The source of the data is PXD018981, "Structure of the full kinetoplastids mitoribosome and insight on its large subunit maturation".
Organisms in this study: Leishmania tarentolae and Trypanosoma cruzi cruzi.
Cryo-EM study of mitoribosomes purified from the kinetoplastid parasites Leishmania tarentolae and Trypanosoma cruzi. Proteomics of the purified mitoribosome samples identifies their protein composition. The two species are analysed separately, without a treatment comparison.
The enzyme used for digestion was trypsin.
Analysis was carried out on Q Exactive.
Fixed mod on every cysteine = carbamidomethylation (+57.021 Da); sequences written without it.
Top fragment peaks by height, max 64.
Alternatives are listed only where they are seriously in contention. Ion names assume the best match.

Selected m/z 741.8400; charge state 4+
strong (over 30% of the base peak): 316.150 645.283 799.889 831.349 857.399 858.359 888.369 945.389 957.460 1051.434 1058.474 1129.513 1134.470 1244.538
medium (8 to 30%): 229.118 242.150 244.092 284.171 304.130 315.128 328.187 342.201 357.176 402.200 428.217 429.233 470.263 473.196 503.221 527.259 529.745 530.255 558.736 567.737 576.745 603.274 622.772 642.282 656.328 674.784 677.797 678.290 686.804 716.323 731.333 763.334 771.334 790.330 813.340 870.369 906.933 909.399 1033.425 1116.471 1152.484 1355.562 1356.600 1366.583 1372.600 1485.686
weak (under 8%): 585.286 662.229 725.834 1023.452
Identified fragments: y2 +KH at 284.171; y4 +NE at 527.259; y5 +D at 642.282; y6 +E at 771.334; y7 +S at 858.359; y8 +S at 945.389; y8^2 at 473.196; y9 +L at 1058.474; y9^2 at 529.745; y10 +A at 1129.513; y11 +D at 1244.538; y11^2 at 622.772; y12 +Q at 1372.600; y12^2 at 686.804; y13 +L at 1485.686; y14^2 +I at 799.889; y15^2 +D at 857.399; y16^2 +V at 906.933; y17^2 +T at 957.460; b4 at 402.200; b6 +GA at 530.255; b7 +D at 645.283; b8 +A at 716.323; b9 +D at 831.349; b10 +G at 888.369; b11 +Y at 1051.434; b12 +T at 1152.484; b12^2 at 576.745; b14 +VD at 1366.583; y12-17 at 1355.562; y12-18^2 at 677.797; y12-17^2 at 678.290; b9-18 at 813.340; b10-18 at 870.369; b11-18 at 1033.425; b12-18 at 1134.470; b12-18^2 at 567.737; b14-18^2 at 674.784; b15-18^2 at 731.333; internal DI at 229.118; internal LQ at 242.150; internal QD at 244.092; internal QDA at 315.128; internal TVD at 316.150; internal VDI at 328.187; internal DIL at 342.201; internal LQD at 357.176; internal LQDA at 428.217; internal TVDI at 429.233; internal DILQ at 470.263
Putative peptide: KASDGADADGYTVDILQDALSSEDNEKH
Reliability: very high
Modified residues: none; Chemical formula: C122H190N34O52; Monoisotopic mass: 2963.3268 Da; Precursor error: +1.4 ppm; Bond coverage: 21 of 27; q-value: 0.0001; Source protein: Uncharacterized protein (ECC02_003637, A0A7J6YBB4); Position in protein: 847-874; Measured neutral mass: 2963.331 Da; Residues the ladder does not order: K1-D4, G5-A6, N25-E26, K27-H28